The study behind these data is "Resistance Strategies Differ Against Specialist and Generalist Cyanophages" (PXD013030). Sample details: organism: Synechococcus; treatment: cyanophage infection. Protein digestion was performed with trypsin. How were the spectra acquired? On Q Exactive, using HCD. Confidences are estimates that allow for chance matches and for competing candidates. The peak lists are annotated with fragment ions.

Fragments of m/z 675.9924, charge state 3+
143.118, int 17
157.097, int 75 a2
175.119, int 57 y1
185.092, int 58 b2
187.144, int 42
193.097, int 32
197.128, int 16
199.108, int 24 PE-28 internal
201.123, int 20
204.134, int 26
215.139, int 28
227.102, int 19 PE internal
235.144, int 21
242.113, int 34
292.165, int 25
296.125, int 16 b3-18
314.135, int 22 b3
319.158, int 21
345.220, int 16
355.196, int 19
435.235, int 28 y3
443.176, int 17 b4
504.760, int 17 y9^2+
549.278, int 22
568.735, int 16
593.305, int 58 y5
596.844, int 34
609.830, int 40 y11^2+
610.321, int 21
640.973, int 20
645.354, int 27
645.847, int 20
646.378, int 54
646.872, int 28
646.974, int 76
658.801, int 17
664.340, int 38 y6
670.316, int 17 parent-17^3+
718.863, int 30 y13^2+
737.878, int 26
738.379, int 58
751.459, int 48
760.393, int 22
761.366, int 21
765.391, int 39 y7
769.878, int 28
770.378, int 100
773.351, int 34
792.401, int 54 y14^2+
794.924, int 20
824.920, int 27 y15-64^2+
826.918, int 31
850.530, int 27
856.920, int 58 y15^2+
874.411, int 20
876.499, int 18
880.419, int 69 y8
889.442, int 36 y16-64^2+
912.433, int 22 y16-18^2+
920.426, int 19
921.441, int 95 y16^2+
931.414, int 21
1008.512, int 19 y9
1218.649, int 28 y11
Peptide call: SPEEFM(+15.99)APLKDTASAPYR (prob. 99%)
Modified residues: oxidation on M6 | Matched intensity: 46% | Neutral mass: 2024.955 Da | Residues the ladder does not order: S1-P2, M6-A7, P8-L9, S14-A15, P16-Y17